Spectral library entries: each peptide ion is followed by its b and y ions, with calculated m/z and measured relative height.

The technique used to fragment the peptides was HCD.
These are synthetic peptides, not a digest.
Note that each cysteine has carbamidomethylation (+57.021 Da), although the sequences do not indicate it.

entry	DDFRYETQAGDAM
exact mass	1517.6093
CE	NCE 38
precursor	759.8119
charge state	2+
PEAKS
150.058   999 = y1
221.095   539 = y2
231.061   190 = b2
336.122   30 = y3
378.130   40 = b3
413.672   60 = b6(2+)
464.196   70 = b7(2+)
528.225   40 = b8(2+)
534.231   430 = b4
563.744   70 = b9(2+)
826.337   679 = b6
927.384   320 = b7
1055.443   420 = b8
1126.480   90 = b9
1183.501   140 = b10
1298.528   480 = b11

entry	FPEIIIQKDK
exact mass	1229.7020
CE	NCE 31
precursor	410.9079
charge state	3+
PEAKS
147.113   239 = y1
245.128   183 = b2
259.650   42 = y4(2+)
262.140   549 = y2
316.192   99 = y5(2+)
372.734   127 = y6(2+)
374.171   380 = b3
390.235   689 = y3
429.276   113 = y7(2+)
485.292   225 = b8(2+)
487.255   408 = b4
493.798   211 = y8(2+)
518.293   844 = y4
542.324   999 = y9(2+)
600.339   211 = b5
631.377   943 = y5
744.461   774 = y6
857.545   591 = y7
969.577   42 = b8
986.588   281 = y8

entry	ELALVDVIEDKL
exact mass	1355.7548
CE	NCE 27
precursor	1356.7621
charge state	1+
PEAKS
243.134   30 = b2
260.197   60 = y2
314.171   200 = b3
375.224   80 = y3
427.255   370 = b4
504.266   170 = y4
526.324   300 = b5
617.350   460 = y5
641.350   789 = b6
716.419   430 = y6
740.419   999 = b7
831.446   400 = y7
853.503   470 = b8
930.514   160 = y8
982.546   190 = b9
1043.598   120 = y9
1097.573   280 = b10
1114.635   120 = y10
1225.667   250 = b11
1227.719   30 = y11